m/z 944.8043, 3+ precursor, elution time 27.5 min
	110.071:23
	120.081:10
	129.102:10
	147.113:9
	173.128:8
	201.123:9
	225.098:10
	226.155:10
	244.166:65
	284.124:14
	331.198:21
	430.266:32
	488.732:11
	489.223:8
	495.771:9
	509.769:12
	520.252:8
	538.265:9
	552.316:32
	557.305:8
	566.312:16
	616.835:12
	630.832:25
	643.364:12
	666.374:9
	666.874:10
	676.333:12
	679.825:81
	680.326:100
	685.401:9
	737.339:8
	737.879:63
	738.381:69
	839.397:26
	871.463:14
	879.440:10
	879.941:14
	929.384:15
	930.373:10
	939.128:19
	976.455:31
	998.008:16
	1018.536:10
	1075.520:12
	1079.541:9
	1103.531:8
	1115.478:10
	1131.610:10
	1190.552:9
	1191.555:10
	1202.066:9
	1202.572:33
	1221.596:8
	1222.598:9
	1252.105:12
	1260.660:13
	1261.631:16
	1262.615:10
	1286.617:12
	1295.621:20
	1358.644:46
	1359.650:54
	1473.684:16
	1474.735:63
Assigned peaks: y1 (147.113), y2 (244.166), y3 (331.198), y4 (430.266), y6 (676.333), y7 (839.397), y8 (976.455), y8++ (488.732), y9 (1075.520), y9++ (538.265), y10 (1190.552), y12 (1358.644), y12++ (679.825), y13++ (737.339), b2 (201.123), b5 (557.305), b6 (685.401), b8 (871.463), b9 (1018.536), b9++ (509.769), b10 (1131.610), b10++ (566.312), b11 (1260.660), b11++ (630.832), b13++ (737.879), b16++ (879.440), b21++ (1202.066), y1-H2O (129.102), y2-H2O (226.155), b23-NH3++ (1286.617), a2 (173.128), parent-NH3+++ (939.128), int. DPA (284.124), int. PADVH (520.252), immonium H (110.071), immonium F (120.081), y12++ 13C (680.326), b13++ 13C (738.381), b16++ 13C (879.941), y10 13C (1191.555), y12 13C (1359.650)
Rank 1: VTAREKGEFIEVDPADVHYMDVSPK
Confidence in the match: 99%
Modified residues: none
Calculated mass: 2831.3800 Da
Mass error: +3.9 ppm
Bonds covered: 18 of 24
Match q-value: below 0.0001
Measured neutral mass: 2831.391 Da

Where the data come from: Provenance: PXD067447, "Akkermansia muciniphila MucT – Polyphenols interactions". The sample analysed here came from Akkermansia muciniphila ATCC BAA-835. The sample: strain: MucT (ATCC BAA-835); material: cells; medium: basal medium; treatment: vehicle control; time: 21 h. Digestion enzyme: trypsin. Spectra from Orbitrap Exploris 480, fragmentation method HCD.